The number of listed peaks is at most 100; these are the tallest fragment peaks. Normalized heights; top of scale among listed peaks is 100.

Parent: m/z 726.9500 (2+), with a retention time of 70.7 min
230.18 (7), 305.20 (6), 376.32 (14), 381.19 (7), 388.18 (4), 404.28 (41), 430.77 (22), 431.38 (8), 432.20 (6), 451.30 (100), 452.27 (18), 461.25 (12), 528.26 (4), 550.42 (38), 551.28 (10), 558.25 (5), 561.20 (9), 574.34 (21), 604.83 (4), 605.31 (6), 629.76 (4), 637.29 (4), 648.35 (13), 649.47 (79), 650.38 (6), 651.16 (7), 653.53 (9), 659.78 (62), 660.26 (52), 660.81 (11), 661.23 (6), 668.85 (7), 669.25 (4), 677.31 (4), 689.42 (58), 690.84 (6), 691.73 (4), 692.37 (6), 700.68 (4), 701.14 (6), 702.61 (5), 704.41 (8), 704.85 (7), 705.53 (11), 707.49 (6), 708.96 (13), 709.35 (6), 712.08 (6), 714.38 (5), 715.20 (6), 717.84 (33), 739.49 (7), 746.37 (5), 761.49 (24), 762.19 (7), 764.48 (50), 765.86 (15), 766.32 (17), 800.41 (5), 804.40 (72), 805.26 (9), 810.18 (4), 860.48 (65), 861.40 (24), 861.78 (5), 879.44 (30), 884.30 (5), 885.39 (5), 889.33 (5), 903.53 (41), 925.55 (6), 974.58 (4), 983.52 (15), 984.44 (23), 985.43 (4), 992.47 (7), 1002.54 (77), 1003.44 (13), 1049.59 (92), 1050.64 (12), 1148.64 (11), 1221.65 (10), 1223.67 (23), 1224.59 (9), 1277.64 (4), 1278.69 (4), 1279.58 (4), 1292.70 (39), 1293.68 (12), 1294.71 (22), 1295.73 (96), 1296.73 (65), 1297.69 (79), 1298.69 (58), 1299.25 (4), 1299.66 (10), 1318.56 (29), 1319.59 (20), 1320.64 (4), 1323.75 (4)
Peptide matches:
- [+304.2071]-VGLDDVVK[+304.2071] (very strong)
Mods: a TMTpro tag on the N-terminus and a TMTpro tag on K8; Chemical formula: C53[13C]14H115N11[15N]4O19; Monoisotopic mass: 1451.8845 Da; Precursor error: +0.7 ppm; Backbone bonds with an ion: 7 of 7; Protein's organism: Streptomyces formicae; Observed mass: 1451.885 Da
Labelled peaks: 376.32 a1, 404.28 b1, 451.30 y1, 452.27 y1 M+1, 461.25 b2, 550.42 y2, 551.28 y2 M+1, 574.34 b3, 649.47 y3, 650.38 y3 M+1, 689.42 b4, 717.84 prec-18^2+, 764.48 y4, 804.40 b5, 805.26 b5 M+1, 879.44 y5, 903.53 b6, 1002.54 b7, 1003.44 b7 M+1, 1049.59 y7, 1050.64 y7 M+1

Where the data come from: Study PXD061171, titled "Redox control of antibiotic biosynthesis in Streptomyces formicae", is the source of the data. The sample was obtained from Streptomyces formicae. Sample conditions: material: whole-cell biomass; medium: SFM agar; time: 5 days growth. Proteins were digested with trypsin. MS/MS on Orbitrap Eclipse, fragmentation by CID. Fragment m/z values are accurate only to about 0.5.